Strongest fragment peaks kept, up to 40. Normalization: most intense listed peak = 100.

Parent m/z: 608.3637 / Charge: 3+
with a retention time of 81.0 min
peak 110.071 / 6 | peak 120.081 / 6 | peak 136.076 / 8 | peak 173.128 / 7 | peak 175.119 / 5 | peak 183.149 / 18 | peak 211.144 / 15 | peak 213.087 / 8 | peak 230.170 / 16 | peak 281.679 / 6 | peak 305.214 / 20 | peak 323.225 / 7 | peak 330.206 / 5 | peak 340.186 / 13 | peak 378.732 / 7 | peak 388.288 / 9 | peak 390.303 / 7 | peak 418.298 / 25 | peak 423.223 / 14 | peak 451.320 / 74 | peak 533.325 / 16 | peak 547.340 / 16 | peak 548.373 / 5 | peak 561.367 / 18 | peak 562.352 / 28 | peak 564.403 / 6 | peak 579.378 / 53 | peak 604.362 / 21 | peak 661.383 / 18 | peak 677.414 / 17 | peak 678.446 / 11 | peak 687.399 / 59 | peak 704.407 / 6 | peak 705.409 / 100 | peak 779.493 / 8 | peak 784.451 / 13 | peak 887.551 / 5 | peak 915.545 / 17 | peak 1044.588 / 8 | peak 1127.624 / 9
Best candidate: [TMTpro]-IEGTPLETVQK[TMTpro]
Certainty: 99%
Modifications: a TMTpro tag on the N-terminus and a TMTpro tag on K11
Theoretical neutral mass: 1822.0697 Da
Mass error: -0.2 ppm
Intensity explained: 79%
Bonds covered: 9 of 10
Organism: Mus musculus
Measured neutral mass: 1822.069 Da
Order not shown by the fragments: P5-L6
Assignments:
  183.149 PL-28 internal
  211.144 PL internal
  281.679 y2-17(2+)
  305.214 intact tag
  340.186 PLE internal
  390.303 a1
  418.298 b1
  451.320 y1
  547.340 b2
  561.367 y2-18
  562.352 y2-17
  579.378 y2
  604.362 b3
  677.414 a4
  678.446 y3
  687.399 b4-18
  705.409 b4
  779.493 y4
  784.451 b5-18
  887.551 a6
  915.545 b6
  1044.588 b7
  1127.624 b8-18

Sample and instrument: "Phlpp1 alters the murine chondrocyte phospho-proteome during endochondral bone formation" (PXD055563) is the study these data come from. Species sampled: Mus musculus. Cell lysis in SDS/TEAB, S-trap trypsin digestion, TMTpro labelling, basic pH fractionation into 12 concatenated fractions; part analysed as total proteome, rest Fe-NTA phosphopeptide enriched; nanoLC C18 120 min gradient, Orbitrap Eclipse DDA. Recorded for this sample: material: chondrocytes; extract: total protein (unenriched); fraction: 04. Peptides were generated by digestion with trypsin.